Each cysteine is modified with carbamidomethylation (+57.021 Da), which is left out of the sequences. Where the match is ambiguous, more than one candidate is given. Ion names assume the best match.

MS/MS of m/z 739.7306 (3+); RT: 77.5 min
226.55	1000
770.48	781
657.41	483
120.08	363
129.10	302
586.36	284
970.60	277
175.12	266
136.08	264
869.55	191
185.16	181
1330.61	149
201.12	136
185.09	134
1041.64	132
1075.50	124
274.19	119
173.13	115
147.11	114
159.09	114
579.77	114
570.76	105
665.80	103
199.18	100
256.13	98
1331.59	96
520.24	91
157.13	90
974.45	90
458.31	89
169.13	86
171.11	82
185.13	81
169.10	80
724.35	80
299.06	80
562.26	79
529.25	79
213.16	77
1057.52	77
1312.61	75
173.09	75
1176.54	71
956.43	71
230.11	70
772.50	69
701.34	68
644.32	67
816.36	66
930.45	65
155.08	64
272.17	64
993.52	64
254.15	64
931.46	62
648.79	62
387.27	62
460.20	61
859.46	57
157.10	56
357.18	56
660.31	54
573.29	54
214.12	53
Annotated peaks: y(1) +R 175.12, y(2) +V 274.19, y(3) +L 387.27, y(4) +A 458.31, y(5) +Q 586.36, y(6) +A 657.41, y(7) +L 770.48, y(8) +V 869.55, b(3) 2+ +KTD 173.09, b(4) +D 460.20, b(15) 2+ 724.35, b(14)-H2O 1330.61, b(14)-NH3 1331.59, b(14)-H2O 2+ 665.80
Putative peptide: KTDDVAGDGTTTSVVLAQALVR
P(correct): 90%
Modifications: none
Monoisotopic mass: 2216.1648 Da
Bond coverage: 10 of 21
Order taken from the database: K1-D3, V5-V14

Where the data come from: Experimental condition: material: tomb wall material. Cleavage enzyme: trypsin. Acquisition: HCD on Orbitrap Exploris 480.